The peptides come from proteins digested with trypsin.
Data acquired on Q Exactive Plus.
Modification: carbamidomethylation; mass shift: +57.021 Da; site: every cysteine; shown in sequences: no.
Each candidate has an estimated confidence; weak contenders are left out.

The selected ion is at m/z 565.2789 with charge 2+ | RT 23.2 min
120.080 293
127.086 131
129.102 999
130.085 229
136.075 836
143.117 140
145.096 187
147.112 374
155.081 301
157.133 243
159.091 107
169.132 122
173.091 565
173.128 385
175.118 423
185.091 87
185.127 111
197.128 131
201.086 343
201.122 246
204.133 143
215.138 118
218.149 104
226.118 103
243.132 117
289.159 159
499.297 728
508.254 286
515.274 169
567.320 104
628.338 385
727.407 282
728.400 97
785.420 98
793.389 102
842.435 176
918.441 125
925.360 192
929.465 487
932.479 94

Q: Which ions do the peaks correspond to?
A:
- 175.118: y1 +R
- 499.297: y4 +PNL
- 628.338: y5 +E
- 727.407: y6 +V
- 842.435: y7 +D
- 929.465: y8 +S
- 201.086: b2 +AE
- 173.091: a2

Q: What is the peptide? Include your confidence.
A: AESDVEPNLR (confidence 99%)

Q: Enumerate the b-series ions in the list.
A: b2.

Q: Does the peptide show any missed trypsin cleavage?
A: Count: 0.